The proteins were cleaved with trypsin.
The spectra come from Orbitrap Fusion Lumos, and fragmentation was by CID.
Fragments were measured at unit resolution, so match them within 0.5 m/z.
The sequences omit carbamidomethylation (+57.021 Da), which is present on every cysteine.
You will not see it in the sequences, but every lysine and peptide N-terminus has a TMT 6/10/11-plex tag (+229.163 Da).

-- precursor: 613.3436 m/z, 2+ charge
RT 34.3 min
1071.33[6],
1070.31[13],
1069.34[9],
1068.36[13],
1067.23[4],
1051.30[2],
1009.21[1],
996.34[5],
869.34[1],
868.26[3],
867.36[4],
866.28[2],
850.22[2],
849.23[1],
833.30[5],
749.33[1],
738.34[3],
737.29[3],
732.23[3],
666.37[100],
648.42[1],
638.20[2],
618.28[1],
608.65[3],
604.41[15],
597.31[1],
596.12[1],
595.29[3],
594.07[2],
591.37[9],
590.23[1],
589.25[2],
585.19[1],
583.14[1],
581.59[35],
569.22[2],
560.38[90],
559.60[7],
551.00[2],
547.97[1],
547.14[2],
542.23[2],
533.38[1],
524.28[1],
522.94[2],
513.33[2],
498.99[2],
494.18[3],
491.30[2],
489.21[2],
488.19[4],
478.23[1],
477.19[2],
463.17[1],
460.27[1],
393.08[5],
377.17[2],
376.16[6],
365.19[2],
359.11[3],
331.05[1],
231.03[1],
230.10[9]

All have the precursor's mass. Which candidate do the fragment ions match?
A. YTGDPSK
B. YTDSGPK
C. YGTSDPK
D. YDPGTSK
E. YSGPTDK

The answer is A. b and y ion matches: 10 for A, 6 for B, 6 for C, 5 for D and 5 for E.

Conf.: 0.99
Annotated peaks:
ion	m/z
b4	666.37
y3	560.38
parent-H2O^2	604.41
y1	376.16
b1	393.08
b2	494.18
y5	732.23
y1-NH3	359.11
b6	850.22
y3-H2O	542.23
y1 13C	377.17